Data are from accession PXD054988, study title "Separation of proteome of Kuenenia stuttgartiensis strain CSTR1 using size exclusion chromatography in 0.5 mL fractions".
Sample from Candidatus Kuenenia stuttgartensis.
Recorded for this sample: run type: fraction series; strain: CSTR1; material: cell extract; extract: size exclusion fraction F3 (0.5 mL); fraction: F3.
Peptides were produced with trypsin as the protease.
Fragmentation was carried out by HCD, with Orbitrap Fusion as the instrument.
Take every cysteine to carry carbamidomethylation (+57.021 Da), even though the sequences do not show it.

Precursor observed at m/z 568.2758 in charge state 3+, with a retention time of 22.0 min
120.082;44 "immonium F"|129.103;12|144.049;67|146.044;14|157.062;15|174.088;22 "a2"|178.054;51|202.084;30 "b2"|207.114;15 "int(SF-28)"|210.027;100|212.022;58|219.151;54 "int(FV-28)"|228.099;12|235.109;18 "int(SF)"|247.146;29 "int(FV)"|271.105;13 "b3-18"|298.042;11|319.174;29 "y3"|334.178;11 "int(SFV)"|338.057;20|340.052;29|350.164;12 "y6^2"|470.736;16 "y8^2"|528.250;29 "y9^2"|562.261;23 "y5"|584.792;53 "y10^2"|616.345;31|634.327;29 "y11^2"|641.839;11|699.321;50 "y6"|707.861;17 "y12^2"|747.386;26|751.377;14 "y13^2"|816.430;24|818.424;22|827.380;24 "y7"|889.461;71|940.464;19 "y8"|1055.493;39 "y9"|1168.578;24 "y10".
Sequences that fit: {"NSSFVIDLQHQDGSR": "99%"}
Formula: C71H111N23O26; Calculated mass: 1701.8071 Da; Matched intensity: 52%; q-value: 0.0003; Protein match: S-layer protein (KsCSTR_09970, A0A6G7GLF5); Precursor neutral mass: 1701.806 Da; Order taken from the database: N1-S2, Q11-D12, G13-R15